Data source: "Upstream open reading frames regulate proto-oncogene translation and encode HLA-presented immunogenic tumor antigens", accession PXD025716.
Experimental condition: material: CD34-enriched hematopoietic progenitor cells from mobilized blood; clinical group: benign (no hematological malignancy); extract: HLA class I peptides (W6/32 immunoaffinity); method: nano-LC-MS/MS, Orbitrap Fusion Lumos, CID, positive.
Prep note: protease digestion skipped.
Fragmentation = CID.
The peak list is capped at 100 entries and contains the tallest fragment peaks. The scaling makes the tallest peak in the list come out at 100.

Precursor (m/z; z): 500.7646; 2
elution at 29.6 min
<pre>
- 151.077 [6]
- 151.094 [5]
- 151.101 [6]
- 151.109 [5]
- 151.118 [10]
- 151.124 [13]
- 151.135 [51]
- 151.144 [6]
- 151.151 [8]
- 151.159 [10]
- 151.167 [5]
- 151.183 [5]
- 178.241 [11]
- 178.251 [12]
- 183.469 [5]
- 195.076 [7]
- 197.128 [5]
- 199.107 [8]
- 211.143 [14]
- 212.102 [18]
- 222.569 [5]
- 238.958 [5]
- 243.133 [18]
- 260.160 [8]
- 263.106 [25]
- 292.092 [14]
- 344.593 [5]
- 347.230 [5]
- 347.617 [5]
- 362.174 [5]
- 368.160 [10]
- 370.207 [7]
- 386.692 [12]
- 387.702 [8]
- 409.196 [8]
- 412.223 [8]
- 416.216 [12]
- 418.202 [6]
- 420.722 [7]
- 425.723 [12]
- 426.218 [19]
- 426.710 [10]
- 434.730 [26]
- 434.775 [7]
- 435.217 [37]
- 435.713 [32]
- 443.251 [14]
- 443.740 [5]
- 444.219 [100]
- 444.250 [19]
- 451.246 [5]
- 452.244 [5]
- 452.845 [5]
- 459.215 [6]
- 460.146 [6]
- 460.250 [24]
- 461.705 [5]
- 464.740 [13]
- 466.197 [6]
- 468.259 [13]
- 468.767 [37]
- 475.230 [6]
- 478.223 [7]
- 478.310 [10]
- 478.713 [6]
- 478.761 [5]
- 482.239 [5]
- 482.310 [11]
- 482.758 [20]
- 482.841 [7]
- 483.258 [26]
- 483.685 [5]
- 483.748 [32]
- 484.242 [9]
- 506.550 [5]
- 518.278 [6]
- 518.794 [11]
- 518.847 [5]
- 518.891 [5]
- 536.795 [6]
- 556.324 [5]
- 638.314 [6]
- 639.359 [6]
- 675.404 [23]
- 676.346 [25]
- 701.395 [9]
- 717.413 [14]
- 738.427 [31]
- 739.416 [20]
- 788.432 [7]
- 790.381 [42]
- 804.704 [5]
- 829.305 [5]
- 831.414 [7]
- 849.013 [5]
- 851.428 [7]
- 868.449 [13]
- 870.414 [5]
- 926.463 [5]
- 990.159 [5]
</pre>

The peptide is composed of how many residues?
9 amino acid residues.

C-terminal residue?
M, methionine.

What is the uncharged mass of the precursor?
That works out to 999.515 Da: (m/z − 1.00728) × 2.

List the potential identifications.
LPNGTRVPM(ox), 0.99

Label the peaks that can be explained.
y(2) (263.106) | y(3) (362.174) | y(4) (518.278) | y(6) (676.346) | y(7) (790.381) | y(8)^2+ (444.219) | b(2) (211.143) | b(5) (483.258) | b(6) (639.359) | b(7) (738.427) | y(2)-CH4SO (199.107) | y(7)-H2O^2+ (386.692) | y(8)-NH3 (870.414) | y(8)-CH4SO^2+ (412.223) | y(8)-H2O^2+ (435.217) | y(8)-NH3^2+ (435.713) | precursor-CH4SO^2+ (468.767)